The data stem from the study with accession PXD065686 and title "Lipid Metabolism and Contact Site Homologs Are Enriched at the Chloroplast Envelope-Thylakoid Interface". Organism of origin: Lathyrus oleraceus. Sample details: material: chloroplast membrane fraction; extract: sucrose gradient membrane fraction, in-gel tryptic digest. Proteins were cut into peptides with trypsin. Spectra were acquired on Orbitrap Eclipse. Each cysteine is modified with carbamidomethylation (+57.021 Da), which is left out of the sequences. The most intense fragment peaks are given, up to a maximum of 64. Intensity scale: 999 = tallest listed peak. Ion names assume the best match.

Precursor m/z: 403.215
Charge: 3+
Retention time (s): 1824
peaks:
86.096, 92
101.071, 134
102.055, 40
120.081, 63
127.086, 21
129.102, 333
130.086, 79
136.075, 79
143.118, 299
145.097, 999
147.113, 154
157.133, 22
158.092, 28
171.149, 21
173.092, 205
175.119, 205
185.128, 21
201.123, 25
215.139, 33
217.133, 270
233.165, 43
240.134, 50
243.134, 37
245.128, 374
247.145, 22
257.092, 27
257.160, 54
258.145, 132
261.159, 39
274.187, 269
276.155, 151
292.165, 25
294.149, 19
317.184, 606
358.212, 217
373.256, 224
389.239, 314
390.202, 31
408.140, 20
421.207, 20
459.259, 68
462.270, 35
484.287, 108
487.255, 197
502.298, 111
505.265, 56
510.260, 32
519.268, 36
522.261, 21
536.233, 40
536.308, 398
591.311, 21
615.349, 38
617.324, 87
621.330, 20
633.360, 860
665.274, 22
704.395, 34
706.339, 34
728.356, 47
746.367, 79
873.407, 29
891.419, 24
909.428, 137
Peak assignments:
- L/I immonium, 86.096
- E immonium, 102.055
- Y immonium, 136.075
- a2, 143.118
- y1-NH3, 158.092
- y1, 175.119
- y2-NH3, 257.160
- y2, 274.187
- y3, 373.256
- internal YED, 408.140
- internal KYE, 421.207
- b4, 462.270
- y4-H2O, 484.287
- y4, 502.298
- y8-H2O²⁺, 510.260
- y8²⁺, 519.268
- internal KYED, 536.233
- b5, 591.311
- y5, 617.324
- b6, 706.339
- y6-H2O, 728.356
- y6, 746.367
- y7-H2O, 891.419
- y7, 909.428
Top candidate: GIKYEDEVVR (high)
Calculated monoisotopic mass: 1206.6245 Da
Share of listed intensity explained: 25%
Source protein: Large ribosomal subunit protein uL6c (KIW84_012907, A0A9D5GXB0)
Order taken from the database: G1-I2